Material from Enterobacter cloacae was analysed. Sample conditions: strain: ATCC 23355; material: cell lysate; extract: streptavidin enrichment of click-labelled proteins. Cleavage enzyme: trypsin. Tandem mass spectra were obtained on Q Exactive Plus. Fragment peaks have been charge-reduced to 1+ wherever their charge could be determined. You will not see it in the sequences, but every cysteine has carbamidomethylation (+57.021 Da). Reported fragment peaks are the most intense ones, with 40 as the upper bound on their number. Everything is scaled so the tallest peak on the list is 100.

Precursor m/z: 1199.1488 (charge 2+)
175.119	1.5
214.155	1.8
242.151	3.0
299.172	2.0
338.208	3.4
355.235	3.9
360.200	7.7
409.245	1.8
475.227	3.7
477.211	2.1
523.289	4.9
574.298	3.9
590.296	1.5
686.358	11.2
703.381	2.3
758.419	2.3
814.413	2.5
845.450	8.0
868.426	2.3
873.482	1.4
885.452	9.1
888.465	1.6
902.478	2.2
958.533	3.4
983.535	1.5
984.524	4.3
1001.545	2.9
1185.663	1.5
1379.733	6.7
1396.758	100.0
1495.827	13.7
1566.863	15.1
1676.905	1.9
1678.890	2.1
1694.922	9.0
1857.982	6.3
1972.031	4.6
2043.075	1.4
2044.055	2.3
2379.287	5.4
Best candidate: QLLANYQAVPNNLISAIVDANR
Assignment confidence: 99%
Modifications: none
Calculated mass: 2396.2812 Da
Backbone bonds with an ion: 16 of 21
Observed mass: 2396.283 Da
Order not fixed by the main ion series: Q1-L2, P10-N11, N12-L13, A16-I17, A20-N21
Identified fragments:
175.119 y1+
214.155 a2+
242.151 b2+
299.172 LAN internal
338.208 b3-NH3+
355.235 b3+
360.200 y3+
409.245 b4-NH3+
475.227 y4+
477.211 ANYQ internal
523.289 b5-NH3+
574.298 y5+
686.358 b6-NH3+
703.381 b6+
758.419 y7+
814.413 b7-NH3+
845.450 y8+
885.452 b8-NH3+
902.478 b8+
958.533 y9+
983.535 b9-H2O+
984.524 b9-NH3+
1001.545 b9+
1185.663 y11+
1379.733 y13-NH3+
1396.758 y13+
1495.827 y14+
1566.863 y15+
1676.905 y16-H2O+
1694.922 y16+
1857.982 y17+
1972.031 y18+
2043.075 y19+